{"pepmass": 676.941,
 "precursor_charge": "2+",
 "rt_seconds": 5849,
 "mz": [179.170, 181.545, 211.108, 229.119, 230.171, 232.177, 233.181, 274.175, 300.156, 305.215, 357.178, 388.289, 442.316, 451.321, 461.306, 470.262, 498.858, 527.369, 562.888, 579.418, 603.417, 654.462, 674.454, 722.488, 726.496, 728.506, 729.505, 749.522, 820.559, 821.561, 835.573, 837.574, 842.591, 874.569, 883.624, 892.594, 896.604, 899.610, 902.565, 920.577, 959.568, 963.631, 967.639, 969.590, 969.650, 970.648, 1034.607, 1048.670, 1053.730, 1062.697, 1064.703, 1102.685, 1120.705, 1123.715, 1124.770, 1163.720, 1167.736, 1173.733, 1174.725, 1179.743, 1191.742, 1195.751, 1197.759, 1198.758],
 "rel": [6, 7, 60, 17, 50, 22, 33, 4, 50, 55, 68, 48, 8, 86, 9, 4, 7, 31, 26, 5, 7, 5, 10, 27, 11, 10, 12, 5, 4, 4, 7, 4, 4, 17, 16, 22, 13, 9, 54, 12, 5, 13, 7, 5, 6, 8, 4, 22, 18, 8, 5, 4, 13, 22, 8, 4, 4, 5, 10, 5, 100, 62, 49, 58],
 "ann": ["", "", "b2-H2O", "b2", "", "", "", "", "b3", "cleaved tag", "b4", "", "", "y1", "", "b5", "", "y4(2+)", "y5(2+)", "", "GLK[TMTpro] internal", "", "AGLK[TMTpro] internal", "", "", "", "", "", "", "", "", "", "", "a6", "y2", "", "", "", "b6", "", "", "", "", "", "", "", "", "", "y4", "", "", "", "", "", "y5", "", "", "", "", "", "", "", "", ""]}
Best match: [Acetyl]-SVAGLK[TMTpro]K[TMTpro]
Estimated confidence: 0.98
Theoretical neutral mass: 1351.8684 Da
Intensity explained: 41%
Bond coverage: 5 of 6
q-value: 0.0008
Neutral mass: 1351.867 Da
Residues the ladder does not order: S1-V2

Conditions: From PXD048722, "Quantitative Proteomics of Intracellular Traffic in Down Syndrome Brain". Sample: Mus musculus. The study asks whether chronic fluoxetine treatment in young adulthood changes the synaptic proteome of the cerebral cortex in the Ts65Dn Down syndrome mouse model compared with euploid littermates. Male trisomic and euploid mice received fluoxetine or water from 28 to 88 days of age (4 per group), and synaptic fractions were compared by multiplexed quantitative proteomics. Cortex synaptic (Triton-insoluble) fraction; urea/thiourea extraction, barocycler trypsin digestion, TMTpro 16plex labelling, high-pH reversed-phase fractionation with concatenation; nanoLC C18 on Orbitrap Eclipse with FAIMS (CV -45/-60/-75), HCD MS2. Experimental condition: strain: Ts65Dn x B6C3F1 offspring; material: cerebral cortex synaptic fraction; extract: Triton-insoluble synaptic fraction. Proteins were subjected to digestion with trypsin.